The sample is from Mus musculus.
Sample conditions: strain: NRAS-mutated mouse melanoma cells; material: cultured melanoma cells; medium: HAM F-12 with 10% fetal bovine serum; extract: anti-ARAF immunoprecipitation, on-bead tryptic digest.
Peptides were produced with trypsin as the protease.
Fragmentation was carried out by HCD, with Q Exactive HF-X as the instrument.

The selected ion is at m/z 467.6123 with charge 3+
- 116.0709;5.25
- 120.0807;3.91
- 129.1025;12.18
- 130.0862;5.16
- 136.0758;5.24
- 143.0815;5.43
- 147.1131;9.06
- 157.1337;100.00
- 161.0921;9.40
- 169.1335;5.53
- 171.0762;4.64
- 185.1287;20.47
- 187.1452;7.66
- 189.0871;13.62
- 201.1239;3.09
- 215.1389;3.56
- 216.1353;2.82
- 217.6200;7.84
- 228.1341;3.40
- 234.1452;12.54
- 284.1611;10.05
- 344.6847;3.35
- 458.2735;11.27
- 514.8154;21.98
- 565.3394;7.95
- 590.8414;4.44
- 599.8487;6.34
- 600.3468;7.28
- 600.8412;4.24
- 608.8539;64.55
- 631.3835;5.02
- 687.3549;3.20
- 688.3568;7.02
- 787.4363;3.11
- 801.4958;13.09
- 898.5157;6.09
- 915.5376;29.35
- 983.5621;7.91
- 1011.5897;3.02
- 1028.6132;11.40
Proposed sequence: AISTLNGLRLQSK [near certain]
Elemental formula: C60H109N19O19 | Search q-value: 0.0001 | From protein: ELAV-like protein 1 (Elavl1, P70372) | Position in protein: 77-89 | Organism: Mus musculus
Labelled peaks:
mz,ion
157.13,a2
608.85,y11++
915.54,y8
514.82,y9++
185.13,b2
189.09,int. ST
801.50,y7
234.15,y2
129.10,y1-H2O
458.27,y8++
161.09,int. ST-CO
147.11,y1
565.34,y10++
187.15,int. TL-CO
600.35,y11-H2O++ M+1
599.85,y11-H2O++
898.52,y8-NH3
130.09,y1-NH3
631.38,y5
171.08,int. ST-H2O
215.14,int. TL
228.13,int. LN
201.12,int. IS
1011.59,y9-NH3
216.14,y2-H2O